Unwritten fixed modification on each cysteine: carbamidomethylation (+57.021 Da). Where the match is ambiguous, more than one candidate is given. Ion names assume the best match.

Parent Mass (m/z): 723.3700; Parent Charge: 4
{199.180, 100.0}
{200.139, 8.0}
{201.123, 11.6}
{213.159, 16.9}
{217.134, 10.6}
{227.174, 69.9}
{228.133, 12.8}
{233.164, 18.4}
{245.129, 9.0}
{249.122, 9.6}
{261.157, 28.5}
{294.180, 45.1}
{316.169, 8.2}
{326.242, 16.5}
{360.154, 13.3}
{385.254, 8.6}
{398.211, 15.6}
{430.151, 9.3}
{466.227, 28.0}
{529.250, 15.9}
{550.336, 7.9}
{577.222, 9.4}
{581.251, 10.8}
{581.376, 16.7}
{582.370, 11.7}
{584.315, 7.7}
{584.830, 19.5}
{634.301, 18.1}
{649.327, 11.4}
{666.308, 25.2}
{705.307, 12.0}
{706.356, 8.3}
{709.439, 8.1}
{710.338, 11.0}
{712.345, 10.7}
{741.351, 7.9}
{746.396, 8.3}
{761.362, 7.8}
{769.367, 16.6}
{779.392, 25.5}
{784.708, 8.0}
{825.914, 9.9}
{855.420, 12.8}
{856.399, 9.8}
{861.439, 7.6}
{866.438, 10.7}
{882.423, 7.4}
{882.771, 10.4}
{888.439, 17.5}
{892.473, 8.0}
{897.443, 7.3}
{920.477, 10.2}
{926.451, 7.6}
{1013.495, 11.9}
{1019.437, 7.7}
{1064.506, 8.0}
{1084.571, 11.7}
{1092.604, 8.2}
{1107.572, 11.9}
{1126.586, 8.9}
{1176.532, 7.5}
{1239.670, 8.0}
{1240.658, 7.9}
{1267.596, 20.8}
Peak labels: y_2 = 261.16 | y_3 = 398.21 | y_4 = 529.25 | y_5 = 666.31 | y_6 = 779.39 | y_7 = 892.47 | y_9 = 1107.57 | y_10 = 1267.60 | y_10 2+ = 634.30 | y_12 2+ = 712.35 | y_13 2+ = 769.37 | y_14 2+ = 825.91 | y_18 2+ = 1064.51 | y_20 2+ = 1176.53 | y_20 3+ = 784.71 | y_22 3+ = 855.42 | y_23 3+ = 888.44 | b_2 = 227.17 | b_3 = 326.24 | b_10 = 1092.60 | b_11 = 1239.67 | a_2 = 199.18 | int(LN-CO) = 200.14 | int(LV) = 213.16 | int(LN) = 228.13
Peptide candidates:
1. ILVLVSHSQDFLNGVCTNIIHMHNK via the M+1 peak: likely, 70%
2. ILVLVSHSQ(+0.98)DFLNGVCTNIIHMHNK: unlikely, 10%
3. ILVLVSHSQDFLN(+0.98)GVCTNIIHMHNK: unlikely, 10%
Taxon: Homo sapiens

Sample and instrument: The sample material stems from Homo sapiens. The technique used to fragment the peptides was HCD.